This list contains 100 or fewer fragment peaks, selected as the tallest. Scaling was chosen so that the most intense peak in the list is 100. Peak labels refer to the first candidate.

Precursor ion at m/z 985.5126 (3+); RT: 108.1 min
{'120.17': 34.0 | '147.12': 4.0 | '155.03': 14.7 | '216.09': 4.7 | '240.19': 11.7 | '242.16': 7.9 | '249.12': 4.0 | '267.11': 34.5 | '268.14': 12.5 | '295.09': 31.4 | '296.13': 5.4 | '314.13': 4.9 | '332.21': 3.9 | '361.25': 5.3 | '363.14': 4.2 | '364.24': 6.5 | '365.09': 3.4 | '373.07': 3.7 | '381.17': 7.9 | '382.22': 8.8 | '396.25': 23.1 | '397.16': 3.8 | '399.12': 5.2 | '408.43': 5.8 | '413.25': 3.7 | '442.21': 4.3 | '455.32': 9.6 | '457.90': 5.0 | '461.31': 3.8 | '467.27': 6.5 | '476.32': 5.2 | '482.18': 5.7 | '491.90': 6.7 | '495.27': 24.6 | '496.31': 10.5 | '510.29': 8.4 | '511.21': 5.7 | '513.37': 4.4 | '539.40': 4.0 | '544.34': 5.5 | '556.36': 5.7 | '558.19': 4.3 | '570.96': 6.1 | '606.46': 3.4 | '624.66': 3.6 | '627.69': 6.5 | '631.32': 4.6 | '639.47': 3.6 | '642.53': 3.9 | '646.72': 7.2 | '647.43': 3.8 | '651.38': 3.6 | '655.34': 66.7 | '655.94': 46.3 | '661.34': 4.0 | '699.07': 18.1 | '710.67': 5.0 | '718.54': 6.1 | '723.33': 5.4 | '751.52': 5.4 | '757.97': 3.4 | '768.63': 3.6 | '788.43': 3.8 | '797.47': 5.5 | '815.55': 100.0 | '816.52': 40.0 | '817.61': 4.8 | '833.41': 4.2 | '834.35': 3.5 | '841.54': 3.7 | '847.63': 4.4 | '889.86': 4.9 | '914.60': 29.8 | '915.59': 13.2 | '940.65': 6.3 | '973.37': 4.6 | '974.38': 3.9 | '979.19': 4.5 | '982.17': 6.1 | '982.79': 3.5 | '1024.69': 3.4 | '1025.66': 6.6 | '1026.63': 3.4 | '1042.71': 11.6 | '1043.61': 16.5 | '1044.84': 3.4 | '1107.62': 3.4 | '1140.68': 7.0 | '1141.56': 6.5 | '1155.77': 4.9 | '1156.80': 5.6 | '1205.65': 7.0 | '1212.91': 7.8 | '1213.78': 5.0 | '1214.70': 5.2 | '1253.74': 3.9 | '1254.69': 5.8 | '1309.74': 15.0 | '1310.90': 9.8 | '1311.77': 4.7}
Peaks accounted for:
mz,ion
147.12,y1 +K
361.25,y3 +TI
476.32,y4 +D
815.55,y7 +PLE
914.60,y8 +V
1042.71,y9 +Q
1155.77,y10 +I
1309.74,y12 +PG
655.34,y12^2
699.07,y13^2 +S
295.09,b2 +FF
382.22,b3 +S
510.29,b4 +Q
841.54,b7 +PFS
940.65,b8 +V
1140.68,b10 +AE
1253.74,b11 +I
797.47,y7-18
364.24,b3-18
267.11,a2
120.17,F immonium
816.52,y7 13C
915.59,y8 13C
1310.90,y12 13C
Candidate: FFSQPFSVAEIFTGSPGIQVPLEDTIK
Confidence: secure, 99%
Mods: none
Calculated monoisotopic mass: 2953.5113 Da
Error: +1.6 ppm
Bonds covered: 16 of 26
Taxon: Methylorubrum extorquens
Measured neutral mass: 2953.516 Da

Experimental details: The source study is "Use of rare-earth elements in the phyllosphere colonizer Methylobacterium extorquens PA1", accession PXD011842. Source species: Methylorubrum extorquens PA1. Conditions of this sample: strain: PA1; material: bacterial cells; setting: in planta (Arabidopsis thaliana phyllosphere). Protein digestion was performed with trypsin. Recorded with HCD fragmentation (instrument: Orbitrap Fusion). Low-resolution MS/MS; allow 0.5 m/z on fragment masses.